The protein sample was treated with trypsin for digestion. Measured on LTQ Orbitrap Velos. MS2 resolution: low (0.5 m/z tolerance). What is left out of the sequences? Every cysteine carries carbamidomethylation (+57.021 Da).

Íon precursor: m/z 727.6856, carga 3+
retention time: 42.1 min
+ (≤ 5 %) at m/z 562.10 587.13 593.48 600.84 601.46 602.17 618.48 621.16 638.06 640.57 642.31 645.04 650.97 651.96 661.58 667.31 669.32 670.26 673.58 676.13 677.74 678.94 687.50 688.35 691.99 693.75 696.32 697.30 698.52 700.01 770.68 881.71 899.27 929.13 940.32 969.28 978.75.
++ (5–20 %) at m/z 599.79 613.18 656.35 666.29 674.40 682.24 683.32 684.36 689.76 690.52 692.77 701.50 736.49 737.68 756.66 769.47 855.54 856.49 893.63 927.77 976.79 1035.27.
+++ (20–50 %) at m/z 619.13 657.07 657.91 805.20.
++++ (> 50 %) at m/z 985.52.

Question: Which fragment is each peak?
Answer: y5 (670.26), y6 +V (769.47), y11++ (656.35), y12++ +C (736.49), y13++ +H (805.20), y14++ +T (855.54), y16++ +GS (927.77)

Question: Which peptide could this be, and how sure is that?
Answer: LVDGSTHCSGRIEVFYGQR 0.99

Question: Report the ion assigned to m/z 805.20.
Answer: The signal at m/z 805.20 corresponds to y13++, namely the last 13 residues (HCSGRIEVFYGQR), charge 2+.

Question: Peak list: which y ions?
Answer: y5, y6, y11, y12, y13, y14 and y16.